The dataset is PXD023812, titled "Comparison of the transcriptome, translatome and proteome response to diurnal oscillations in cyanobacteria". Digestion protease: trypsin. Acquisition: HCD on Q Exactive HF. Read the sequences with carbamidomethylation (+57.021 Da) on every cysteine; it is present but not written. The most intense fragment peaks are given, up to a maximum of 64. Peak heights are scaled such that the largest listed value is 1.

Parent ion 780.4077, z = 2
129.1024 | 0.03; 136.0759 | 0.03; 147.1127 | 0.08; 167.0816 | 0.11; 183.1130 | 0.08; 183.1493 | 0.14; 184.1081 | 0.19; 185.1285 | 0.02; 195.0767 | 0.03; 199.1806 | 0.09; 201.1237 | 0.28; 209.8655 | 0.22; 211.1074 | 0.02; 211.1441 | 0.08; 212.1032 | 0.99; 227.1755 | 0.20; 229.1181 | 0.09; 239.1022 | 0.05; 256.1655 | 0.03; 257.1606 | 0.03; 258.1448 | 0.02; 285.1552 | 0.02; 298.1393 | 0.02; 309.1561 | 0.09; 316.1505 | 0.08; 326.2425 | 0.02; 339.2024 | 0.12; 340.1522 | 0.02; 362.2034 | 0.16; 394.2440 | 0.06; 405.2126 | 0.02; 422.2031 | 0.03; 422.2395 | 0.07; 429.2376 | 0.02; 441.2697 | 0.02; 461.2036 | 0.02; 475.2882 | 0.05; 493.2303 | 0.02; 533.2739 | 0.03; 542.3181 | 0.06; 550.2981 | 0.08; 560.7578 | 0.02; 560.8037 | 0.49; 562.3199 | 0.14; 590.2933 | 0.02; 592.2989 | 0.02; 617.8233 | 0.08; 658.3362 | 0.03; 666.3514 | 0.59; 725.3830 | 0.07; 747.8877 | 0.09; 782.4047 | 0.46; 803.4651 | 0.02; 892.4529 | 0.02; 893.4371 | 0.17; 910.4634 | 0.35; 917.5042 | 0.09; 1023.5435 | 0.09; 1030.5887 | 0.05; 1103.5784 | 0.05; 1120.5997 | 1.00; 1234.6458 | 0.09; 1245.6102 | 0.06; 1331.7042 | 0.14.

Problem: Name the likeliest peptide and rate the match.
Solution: EVPNPIQGYSISQK
Estimated confidence: 99%
Other possibilities: none in contention

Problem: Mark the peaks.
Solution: [(129.1024, "y1-H2O"), (136.0759, "imm(Y)"), (147.1127, "y1"), (183.1493, "internal PI-CO"), (184.1081, "internal PN-CO"), (201.1237, "a2"), (211.1074, "b2-H2O"), (211.1441, "internal PI"), (212.1032, "internal PN"), (229.1181, "b2"), (257.1606, "y2-H2O"), (258.1448, "y2-NH3"), (309.1561, "internal PNP"), (339.2024, "internal PIQ"), (362.2034, "y3"), (422.2031, "b4-H2O"), (422.2395, "internal PNPI"), (475.2882, "y4"), (550.2981, "internal PNPIQ"), (560.8037, "y10 2+"), (562.3199, "y5"), (617.8233, "y11 2+"), (666.3514, "y12 2+"), (725.3830, "y6"), (782.4047, "y7"), (892.4529, "y8-H2O"), (893.4371, "y8-NH3"), (910.4634, "y8"), (1023.5435, "y9"), (1103.5784, "y10-NH3"), (1120.5997, "y10"), (1234.6458, "y11"), (1331.7042, "y12")]